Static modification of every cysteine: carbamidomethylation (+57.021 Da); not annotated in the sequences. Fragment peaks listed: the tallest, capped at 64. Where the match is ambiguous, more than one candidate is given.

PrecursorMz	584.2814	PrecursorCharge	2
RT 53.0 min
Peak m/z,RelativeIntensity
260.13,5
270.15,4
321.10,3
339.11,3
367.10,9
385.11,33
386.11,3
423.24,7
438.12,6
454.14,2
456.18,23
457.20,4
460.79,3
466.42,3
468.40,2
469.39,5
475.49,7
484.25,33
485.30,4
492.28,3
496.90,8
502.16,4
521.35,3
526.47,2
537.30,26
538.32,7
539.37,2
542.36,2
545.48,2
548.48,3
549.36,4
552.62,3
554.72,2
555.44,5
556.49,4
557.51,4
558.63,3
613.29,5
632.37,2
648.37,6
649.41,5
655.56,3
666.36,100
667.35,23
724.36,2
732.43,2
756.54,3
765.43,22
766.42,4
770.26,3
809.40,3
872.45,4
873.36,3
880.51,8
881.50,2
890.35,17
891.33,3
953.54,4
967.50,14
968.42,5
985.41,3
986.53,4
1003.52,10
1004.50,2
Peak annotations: 270.15 = b3-H2O, 385.11 = b4-H2O, 386.11 = b4-H2O iso1, 423.24 = y3, 484.25 = y8++ or b5-H2O, 502.16 = b5, 537.30 = y4, 538.32 = y4 iso1, 613.29 = b6-H2O, 648.37 = y5-H2O, 666.36 = y5, 667.35 = y5 iso1, 765.43 = y6, 766.42 = y6 iso1, 880.51 = y7, 881.50 = y7 iso1, 890.35 = b8-H2O, 967.50 = y8, 968.42 = y8 iso1, 1003.52 = b9-H2O
Proposed sequence: EASDVENYIK
Confidence in the match: 99%
Modifications: none
Precursor mass error: +2.3 ppm
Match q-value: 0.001
Protein's organism: Mesomycoplasma hyopneumoniae
Measured neutral mass: 1166.548 Da

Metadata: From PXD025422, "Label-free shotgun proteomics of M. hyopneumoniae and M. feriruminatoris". Organisms in this study: Mesomycoplasma hyopneumoniae 232 and Mycoplasma feriruminatoris. Sample conditions: strain: 232; material: cells; medium: Hayflick medium without glucose with 0.5% sodium pyruvate; time: 48 h growth. Digestion enzyme: trypsin. Spectra were acquired by CID fragmentation; the instrument was LTQ Orbitrap Velos. Fragment m/z values are accurate only to about 0.5.